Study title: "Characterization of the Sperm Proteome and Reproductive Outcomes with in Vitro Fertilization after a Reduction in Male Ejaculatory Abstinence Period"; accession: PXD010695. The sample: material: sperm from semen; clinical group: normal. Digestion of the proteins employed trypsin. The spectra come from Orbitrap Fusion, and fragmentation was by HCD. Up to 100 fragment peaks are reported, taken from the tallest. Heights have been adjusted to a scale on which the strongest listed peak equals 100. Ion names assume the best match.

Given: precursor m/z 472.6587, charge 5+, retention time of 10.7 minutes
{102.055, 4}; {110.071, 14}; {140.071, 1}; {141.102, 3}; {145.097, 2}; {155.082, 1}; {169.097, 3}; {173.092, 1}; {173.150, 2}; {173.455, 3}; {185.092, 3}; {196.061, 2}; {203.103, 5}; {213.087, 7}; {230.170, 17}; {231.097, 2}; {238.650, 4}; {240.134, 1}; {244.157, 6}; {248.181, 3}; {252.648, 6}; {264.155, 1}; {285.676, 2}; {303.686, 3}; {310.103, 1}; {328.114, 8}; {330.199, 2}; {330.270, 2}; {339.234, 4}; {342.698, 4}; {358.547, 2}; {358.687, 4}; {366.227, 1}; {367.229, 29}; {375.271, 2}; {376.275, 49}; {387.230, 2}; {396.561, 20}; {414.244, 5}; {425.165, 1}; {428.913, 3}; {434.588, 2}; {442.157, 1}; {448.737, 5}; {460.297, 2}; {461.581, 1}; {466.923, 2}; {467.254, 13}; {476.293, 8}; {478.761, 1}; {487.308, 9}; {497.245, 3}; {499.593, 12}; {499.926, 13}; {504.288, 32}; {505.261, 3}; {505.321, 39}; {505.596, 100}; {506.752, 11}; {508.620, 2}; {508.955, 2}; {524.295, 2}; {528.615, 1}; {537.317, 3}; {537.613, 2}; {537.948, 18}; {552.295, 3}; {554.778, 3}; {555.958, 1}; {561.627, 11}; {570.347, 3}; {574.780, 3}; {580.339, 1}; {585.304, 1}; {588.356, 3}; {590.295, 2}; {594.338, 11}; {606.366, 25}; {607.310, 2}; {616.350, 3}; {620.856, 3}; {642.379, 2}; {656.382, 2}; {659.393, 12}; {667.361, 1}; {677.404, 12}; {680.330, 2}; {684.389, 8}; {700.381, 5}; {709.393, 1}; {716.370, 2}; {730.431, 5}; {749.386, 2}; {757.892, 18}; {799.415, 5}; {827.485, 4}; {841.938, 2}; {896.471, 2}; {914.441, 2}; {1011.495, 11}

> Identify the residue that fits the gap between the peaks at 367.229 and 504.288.
The separation is 137.059, consistent with histidine (H) at residue mass 137.059.

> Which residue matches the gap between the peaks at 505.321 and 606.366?
The observed gap, 101.045, agrees with the residue mass of threonine (T), 101.048.

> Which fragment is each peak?
376.275  y1 +K(tmt)
505.321  y2 +E
606.366  y3 +T
303.686  y3^2
677.404  y4 +A
367.229  b1 +(tmt)-H
504.288  b2 +H
252.648  b2^2
716.370  b4 +PD
358.687  b4^2
537.317  b5^2 +K(tmt)
358.547  b5^3
594.338  b6^2 +N
396.561  b6^3
428.913  b7^3 +P
700.381  b8^2 +D
467.254  b8^3
757.892  b9^2 +D
505.596  b9^3
537.948  b10^3 +P
841.938  b11^2 +A
561.627  b11^3
585.304  b12^3 +A
487.308  y2-H2O
244.157  y2-H2O^2
588.356  y3-H2O
659.393  y4-H2O
330.199  y4-H2O^2
730.431  y5-H2O
827.485  y6-H2O
414.244  y6-H2O^2
339.234  a1
476.293  a2
141.102  internal PA-CO
145.097  internal AT-CO
155.082  internal AT-H2O
169.097  internal PA
173.092  internal AT
185.092  internal PD-CO
203.103  internal TE-CO
213.087  internal PD
231.097  internal TE
240.134  internal PAA
328.114  internal PDD
425.165  internal PDDP
442.157  internal NPDD
570.347  internal PDK(tmt)
684.389  internal PDK(tmt)N
896.471  internal PDK(tmt)NPD
102.055  E immonium
110.071  H immonium
230.170  whole tag

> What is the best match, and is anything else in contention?
(tmt)-HHPDK(tmt)NPDDPAATEK(tmt) (very strong, 99%)

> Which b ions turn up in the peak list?
b1, b2, b4, b5, b6, b7, b8, b9, b10, b11 and b12.